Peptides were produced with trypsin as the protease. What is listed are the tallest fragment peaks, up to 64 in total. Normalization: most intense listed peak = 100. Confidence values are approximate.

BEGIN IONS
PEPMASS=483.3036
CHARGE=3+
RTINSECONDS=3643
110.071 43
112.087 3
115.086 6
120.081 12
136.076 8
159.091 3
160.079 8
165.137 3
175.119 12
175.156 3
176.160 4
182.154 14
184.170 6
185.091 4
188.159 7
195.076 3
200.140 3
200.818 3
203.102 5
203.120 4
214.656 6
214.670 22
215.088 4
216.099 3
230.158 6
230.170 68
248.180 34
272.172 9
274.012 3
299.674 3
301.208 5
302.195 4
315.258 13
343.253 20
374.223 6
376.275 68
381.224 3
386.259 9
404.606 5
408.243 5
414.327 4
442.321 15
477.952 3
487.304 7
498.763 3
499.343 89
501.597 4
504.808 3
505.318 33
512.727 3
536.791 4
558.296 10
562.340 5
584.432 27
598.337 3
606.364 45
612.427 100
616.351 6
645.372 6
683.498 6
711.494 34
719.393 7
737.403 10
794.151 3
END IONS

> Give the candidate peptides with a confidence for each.
(tmt)-LVGLVMTEK(tmt)
Confidence: 99%

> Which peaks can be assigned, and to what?
whole tag: 230.17
a1: 315.26
b1: 343.25
y1: 376.28
a2: 414.33
b2: 442.32
y2-H2O: 487.30
b3: 499.34
y2: 505.32
a4: 584.43
y3: 606.36
b4: 612.43
a5: 683.50
b5: 711.49
y4-H2O: 719.39
y4: 737.40

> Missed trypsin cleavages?
Zero missed sites.

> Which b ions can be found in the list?
b1, b2, b3, b4 and b5.